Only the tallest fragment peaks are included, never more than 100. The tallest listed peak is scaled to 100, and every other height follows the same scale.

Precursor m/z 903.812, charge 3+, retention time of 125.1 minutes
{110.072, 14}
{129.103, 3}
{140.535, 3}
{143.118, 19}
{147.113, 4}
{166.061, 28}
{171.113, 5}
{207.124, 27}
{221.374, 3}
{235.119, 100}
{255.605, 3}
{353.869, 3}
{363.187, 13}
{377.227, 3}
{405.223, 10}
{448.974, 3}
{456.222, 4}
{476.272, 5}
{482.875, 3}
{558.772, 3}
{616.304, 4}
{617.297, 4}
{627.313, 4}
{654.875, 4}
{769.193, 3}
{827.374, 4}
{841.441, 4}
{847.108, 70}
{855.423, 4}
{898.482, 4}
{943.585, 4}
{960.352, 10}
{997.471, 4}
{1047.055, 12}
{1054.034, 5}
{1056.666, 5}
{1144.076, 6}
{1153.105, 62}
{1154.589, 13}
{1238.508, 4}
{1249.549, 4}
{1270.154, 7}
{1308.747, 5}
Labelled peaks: 147.11 = y1; 363.19 = y3; 476.27 = y4; 943.59 = y8; 1056.67 = y9; 1308.75 = y11; 654.88 = y11++; 1047.06 = y18++; 1153.11 = y20++; 1270.15 = y22++; 847.11 = y22+++; 171.11 = b2; 405.22 = b4; 617.30 = b6; 827.37 = b15++; 129.10 = y1-H2O; 143.12 = a2; 377.23 = a4; 456.22 = int(PDSR); 110.07 = H immonium
Suggested sequence: AVPHPDSRPDTIDHDLLLLQLSEK
Match confidence: 0.90
Mods: none; Calculated monoisotopic mass: 2708.4133 Da; Explained intensity: 51%; Bond coverage: 9 of 23; Protein match: Complement factor D (CFD, F6YBP7); Position in protein: 107-130

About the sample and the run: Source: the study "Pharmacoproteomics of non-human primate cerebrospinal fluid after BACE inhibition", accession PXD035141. Source organism: Macaca mulatta. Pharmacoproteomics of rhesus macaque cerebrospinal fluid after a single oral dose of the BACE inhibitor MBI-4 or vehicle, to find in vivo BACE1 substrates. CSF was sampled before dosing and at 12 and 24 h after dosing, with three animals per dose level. Experimental condition: material: cerebrospinal fluid. Cleaved with trypsin. These are HCD spectra acquired on Q Exactive.